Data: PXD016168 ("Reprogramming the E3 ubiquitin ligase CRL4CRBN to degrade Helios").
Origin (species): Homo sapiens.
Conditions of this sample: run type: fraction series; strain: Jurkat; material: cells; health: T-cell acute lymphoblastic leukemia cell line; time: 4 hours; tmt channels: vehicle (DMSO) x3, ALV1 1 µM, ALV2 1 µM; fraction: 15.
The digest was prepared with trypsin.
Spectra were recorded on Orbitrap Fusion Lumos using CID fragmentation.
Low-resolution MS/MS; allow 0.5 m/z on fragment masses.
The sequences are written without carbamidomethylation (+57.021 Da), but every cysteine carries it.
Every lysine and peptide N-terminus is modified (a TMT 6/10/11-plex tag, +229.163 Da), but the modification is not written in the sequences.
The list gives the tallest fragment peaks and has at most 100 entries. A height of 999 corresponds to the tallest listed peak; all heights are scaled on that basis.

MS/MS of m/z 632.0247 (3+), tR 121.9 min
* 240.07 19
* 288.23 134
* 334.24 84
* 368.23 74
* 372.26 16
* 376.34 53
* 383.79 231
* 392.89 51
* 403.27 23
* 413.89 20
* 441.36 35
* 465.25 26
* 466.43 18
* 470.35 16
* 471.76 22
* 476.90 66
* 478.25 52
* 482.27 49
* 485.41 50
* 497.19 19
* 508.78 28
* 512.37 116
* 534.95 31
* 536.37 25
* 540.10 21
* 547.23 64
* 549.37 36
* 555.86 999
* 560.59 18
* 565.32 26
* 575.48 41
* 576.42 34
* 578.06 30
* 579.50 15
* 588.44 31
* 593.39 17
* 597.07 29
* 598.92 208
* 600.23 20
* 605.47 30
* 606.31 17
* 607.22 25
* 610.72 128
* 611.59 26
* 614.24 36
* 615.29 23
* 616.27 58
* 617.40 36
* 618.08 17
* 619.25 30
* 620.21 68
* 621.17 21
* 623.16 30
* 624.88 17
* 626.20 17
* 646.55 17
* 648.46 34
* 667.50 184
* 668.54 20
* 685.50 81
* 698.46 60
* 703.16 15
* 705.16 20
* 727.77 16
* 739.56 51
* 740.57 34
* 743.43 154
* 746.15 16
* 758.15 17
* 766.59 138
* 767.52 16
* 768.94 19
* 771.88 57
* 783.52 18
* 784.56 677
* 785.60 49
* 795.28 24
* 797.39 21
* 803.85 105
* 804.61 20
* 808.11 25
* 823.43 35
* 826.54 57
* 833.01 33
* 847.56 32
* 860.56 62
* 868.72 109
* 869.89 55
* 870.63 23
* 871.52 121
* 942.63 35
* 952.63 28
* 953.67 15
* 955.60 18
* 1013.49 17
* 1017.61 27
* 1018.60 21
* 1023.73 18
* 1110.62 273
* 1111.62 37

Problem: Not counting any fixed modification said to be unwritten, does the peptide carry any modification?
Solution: No, none to report.

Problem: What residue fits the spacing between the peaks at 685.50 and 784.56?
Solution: It works out to 99.06, which fits valine (V) (residue mass 99.07).

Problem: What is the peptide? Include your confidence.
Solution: AAILSVPAAQNPEDLR
Estimated probability: 99%

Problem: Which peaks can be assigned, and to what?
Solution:
288.23  y2+ +LR
403.27  y3+ +D
743.43  y6+ +NPE
871.52  y7+ +Q
942.63  y8+ +A
471.76  y8++
1110.62  y10+ +PA
555.86  y10++
605.47  y11++ +V
485.41  b3+ +AAI
685.50  b5+ +LS
784.56  b6+ +V
952.63  b8+ +PA
476.90  b8++
1023.73  b9+ +A
512.37  b9++
803.85  b14++
860.56  b15++ +L
667.50  b5-H2O+
766.59  b6-H2O+
668.54  b5-H2O+ iso1
767.52  b6-H2O+ iso1
785.60  b6+ iso1
953.67  b8+ iso1
1111.62  y10+ iso1

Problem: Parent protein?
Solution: GATOR1 complex protein NPRL3 (NPRL3, Q12980), residues 496 to 511.